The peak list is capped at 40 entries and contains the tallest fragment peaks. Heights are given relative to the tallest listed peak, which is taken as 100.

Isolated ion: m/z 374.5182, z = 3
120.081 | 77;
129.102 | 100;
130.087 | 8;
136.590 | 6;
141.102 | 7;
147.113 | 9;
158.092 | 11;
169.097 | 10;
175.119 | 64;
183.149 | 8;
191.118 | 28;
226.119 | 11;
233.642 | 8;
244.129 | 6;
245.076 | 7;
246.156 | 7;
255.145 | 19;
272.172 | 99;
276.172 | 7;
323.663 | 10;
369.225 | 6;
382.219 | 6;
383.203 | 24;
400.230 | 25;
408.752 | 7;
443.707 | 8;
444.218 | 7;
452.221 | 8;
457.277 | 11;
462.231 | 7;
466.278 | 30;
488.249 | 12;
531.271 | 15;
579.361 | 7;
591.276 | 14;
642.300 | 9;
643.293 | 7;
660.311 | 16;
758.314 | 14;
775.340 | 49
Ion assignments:
175.119 y1 +R
272.172 y2 +P
136.590 y2²⁺
400.230 y3 +Q
531.271 y4 +M
660.311 y5 +E
775.340 y6 +D
452.221 y7²⁺ +K
462.231 b4
591.276 b5 +E
158.092 y1-NH3
255.145 y2-NH3
382.219 y3-H2O
383.203 y3-NH3
642.300 y5-H2O
643.293 y5-NH3
758.314 y6-NH3
443.707 y7-NH3²⁺
191.118 a2
226.119 internal QP
244.129 internal KD
245.076 internal DE
276.172 internal FK
120.081 immonium F
Peptide call: AFKDEMQPR, firm
PTMs: none | Calculated monoisotopic mass: 1120.5335 Da | Precursor mass error: -0.7 ppm | Precursor neutral mass: 1120.533 Da

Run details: Sample conditions: run type: standard. Method used for fragmentation: HCD. These are synthetic peptides, not a digest.